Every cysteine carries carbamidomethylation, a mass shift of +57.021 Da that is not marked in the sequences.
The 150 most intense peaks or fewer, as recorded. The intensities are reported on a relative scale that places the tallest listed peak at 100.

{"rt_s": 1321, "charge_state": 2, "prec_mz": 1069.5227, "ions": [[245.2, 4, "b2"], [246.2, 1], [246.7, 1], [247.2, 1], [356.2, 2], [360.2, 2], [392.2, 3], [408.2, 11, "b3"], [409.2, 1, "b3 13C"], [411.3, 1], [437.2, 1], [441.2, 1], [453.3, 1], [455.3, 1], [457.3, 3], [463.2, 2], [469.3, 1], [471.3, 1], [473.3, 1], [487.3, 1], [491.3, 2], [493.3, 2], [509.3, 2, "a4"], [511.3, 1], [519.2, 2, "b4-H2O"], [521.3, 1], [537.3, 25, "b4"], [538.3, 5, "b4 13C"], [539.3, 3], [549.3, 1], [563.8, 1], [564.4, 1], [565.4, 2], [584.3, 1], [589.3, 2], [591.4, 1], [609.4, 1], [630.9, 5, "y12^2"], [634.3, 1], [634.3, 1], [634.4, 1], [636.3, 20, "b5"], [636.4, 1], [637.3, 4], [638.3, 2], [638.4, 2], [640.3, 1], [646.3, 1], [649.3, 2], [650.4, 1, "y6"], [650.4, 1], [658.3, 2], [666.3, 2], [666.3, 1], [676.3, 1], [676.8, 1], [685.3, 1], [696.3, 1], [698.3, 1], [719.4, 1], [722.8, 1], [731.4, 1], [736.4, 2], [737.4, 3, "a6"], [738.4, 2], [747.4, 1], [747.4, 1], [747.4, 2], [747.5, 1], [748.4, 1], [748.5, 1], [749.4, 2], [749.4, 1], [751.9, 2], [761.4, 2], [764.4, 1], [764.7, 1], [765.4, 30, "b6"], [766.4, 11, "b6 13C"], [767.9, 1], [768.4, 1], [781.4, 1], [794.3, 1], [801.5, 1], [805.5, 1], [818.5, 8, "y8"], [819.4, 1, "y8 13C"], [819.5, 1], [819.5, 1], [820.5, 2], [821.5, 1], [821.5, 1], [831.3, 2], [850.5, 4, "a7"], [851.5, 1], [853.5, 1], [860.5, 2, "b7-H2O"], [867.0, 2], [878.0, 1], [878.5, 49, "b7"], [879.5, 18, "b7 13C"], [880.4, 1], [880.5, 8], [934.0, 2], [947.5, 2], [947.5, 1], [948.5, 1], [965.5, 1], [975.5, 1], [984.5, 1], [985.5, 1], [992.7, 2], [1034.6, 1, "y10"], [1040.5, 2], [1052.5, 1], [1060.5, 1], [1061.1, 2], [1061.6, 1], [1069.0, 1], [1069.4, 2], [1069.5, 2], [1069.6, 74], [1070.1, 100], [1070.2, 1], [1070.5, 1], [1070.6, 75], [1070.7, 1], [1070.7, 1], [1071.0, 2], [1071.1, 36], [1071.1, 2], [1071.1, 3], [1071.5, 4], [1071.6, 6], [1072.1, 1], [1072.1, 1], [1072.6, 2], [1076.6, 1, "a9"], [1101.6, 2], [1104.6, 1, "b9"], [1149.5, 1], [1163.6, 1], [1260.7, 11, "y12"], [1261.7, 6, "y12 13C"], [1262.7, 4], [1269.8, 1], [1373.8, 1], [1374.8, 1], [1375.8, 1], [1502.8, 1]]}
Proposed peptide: PFYEVELPESEAPSGFLAR
Est. probability: 99%
Not ruled out: none
Mods: none | Mass error: -2.8 ppm | Cleavages seen: 9 of 18 | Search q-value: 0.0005 | From protein: Rho GDP-dissociation inhibitor (RDI1, Q12434) | Location: 155-173 | Measured neutral mass: 2137.031 Da | Order not fixed by the main ion series: P1-F2, P8-E9, S10-E11, A12-P13, S14-R19

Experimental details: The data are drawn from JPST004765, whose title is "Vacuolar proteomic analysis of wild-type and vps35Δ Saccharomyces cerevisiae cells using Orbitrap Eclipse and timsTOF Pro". The sample under study is from Saccharomyces cerevisiae. Experimental condition: strain: BY4741; material: isolated vacuoles; genotype: vps35 deletion; time: stationary phase. The protein sample was treated with trypsin for digestion. MS2 resolution: low (0.5 m/z tolerance).